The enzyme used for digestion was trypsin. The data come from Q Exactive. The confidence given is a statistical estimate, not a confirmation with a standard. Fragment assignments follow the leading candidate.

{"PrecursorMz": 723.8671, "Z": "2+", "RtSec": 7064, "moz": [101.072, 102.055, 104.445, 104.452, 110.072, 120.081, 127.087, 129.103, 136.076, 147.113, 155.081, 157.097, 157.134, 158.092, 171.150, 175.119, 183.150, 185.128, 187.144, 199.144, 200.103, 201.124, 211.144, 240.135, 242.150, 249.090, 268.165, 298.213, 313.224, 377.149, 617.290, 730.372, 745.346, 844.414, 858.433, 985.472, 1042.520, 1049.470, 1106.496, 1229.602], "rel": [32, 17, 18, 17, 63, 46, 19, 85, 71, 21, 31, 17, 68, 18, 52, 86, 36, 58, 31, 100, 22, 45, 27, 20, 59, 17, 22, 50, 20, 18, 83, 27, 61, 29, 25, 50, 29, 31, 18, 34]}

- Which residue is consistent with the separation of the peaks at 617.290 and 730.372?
  Between the peaks lies a gap of 113.082, matching leucine or isoleucine (L/I), for which the residue mass is 113.084.

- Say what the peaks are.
  101.072 is imm(Q); 102.055 is imm(E); 157.134 is a(2); 158.092 is y(1)-NH3; 175.119 is y(1); 185.128 is b(2); 242.150 is b(3); 377.149 is int. TM(ox)Q; 617.290 is y(5); 730.372 is y(6); 858.433 is y(7); 1042.520 is y(9)-CH4SO

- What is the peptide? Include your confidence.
  ALGVTM(ox)QLPETDR
Est. probability: 0.99

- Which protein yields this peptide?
  ATP-dependent zinc metalloprotease FtsH (hflB, A0ABR4R7W6), residues 444 to 456.

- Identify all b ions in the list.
  b2 and b3.

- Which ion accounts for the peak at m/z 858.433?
  At m/z 858.433: y(7), corresponding to the last 7 residues (QLPETDR), charge 1+.